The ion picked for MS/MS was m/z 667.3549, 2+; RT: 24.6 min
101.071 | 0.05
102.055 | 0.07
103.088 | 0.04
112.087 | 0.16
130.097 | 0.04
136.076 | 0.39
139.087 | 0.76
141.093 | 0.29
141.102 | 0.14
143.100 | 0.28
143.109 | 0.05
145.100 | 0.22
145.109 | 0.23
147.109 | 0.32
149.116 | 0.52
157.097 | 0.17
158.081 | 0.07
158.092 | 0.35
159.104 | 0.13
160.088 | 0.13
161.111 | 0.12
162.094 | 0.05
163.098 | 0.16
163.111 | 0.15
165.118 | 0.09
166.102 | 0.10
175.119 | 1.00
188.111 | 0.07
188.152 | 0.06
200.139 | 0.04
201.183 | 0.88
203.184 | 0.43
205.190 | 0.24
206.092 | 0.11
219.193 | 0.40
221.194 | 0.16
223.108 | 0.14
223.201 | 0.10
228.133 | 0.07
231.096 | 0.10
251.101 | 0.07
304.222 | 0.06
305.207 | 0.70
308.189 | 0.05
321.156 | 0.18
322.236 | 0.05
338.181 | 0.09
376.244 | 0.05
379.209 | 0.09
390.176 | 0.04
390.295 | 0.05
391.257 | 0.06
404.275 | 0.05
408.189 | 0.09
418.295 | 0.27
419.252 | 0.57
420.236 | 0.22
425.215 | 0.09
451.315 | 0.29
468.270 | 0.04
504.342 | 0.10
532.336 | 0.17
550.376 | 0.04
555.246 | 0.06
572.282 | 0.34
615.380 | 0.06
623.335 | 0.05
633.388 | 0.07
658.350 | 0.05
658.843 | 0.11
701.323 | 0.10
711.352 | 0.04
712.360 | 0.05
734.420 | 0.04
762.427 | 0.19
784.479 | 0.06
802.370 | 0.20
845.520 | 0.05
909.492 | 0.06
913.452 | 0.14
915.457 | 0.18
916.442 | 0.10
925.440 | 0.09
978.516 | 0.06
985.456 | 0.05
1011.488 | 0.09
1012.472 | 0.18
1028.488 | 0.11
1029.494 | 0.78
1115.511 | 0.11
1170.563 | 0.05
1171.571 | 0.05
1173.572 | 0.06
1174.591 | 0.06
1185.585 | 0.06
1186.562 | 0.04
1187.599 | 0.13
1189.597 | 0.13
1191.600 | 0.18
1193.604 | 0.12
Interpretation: (+304.21)-NLTEFSYR - confident, 99%
Modifications: an iTRAQ 8-plex tag on the N-terminus; Calculated mass: 1332.6981 Da; Error: -2.1 ppm; Explained intensity: 29%; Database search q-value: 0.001; From protein: L-threonine dehydratase (ilvA, B0JKS6); Protein positions: 353-360; Neutral mass: 1332.695 Da; Order taken from the database: none
Fragment assignments: 102.055 (imm(E)), 112.087 (imm(R-NH3)), 136.076 (imm(Y)), 158.092 (y1-NH3), 175.119 (y1), 321.156 (y2-NH3), 338.181 (y2), 391.257 (a1), 408.189 (y3-NH3), 419.252 (b1), 425.215 (y3), 504.342 (a2), 532.336 (b2), 555.246 (y4-NH3), 572.282 (y4), 615.380 (b3-H2O), 633.388 (b3), 658.350 (parent-H2O++), 658.843 (parent-NH3++), 701.323 (y5), 762.427 (b4), 802.370 (y6), 909.492 (b5), 915.457 (y7), 978.516 (b6-H2O)

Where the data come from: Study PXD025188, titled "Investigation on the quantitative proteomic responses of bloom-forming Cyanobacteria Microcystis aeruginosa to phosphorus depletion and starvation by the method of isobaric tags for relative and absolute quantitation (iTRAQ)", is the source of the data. The sample is from Microcystis aeruginosa. Experimental condition: strain: FACHB-905; material: cells; medium: BG-11 with varied phosphorus; time: 7 days; mixed conditions: phosphorus 5.4 mg/L (2 replicates), 0.054 mg/L (3 replicates), 0 mg/L (3 replicates); fraction: SCX fraction 6. enzyme=trypsin. These are HCD spectra acquired on Q Exactive HF.